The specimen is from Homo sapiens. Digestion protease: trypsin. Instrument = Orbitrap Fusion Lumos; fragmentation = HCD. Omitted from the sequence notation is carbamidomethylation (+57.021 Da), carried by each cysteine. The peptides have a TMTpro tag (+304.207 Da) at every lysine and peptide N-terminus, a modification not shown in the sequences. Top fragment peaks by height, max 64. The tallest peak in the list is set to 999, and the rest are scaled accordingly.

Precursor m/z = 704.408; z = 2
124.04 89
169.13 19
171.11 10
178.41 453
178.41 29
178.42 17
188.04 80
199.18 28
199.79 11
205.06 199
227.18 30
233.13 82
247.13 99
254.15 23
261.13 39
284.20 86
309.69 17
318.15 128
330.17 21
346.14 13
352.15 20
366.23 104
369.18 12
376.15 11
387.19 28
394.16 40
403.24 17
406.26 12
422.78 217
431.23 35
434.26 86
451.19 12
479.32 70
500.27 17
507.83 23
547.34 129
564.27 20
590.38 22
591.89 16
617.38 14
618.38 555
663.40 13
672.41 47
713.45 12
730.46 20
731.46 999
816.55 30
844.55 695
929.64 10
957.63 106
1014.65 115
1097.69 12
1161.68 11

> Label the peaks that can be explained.
171.11	int(LG)
199.18	int(IL-CO)
205.06	int(GM(ox))
227.18	int(IL)
233.13	int(M(ox)L-CO)
247.13	y2
261.13	int(M(ox)L)
284.20	int(LLG)
318.15	int(LGM(ox))
330.17	y3-CH4SO
376.15	y3-H2O
387.19	y4-CH4SO
394.16	y3
406.26	a1
431.23	int(LLGM(ox))
434.26	b1
451.19	y4
500.27	y5-CH4SO
547.34	b2
564.27	y5
590.38	a3
618.38	b3
672.41	p-CH4SO++
713.45	b4-H2O
731.46	b4
816.55	a5
844.55	b5
929.64	a6
957.63	b6
1014.65	b7
1097.69	b8-CH4SO
1161.68	b8

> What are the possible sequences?
ELAILLGM(ox)LD (99%)

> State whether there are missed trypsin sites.
Zero missed sites.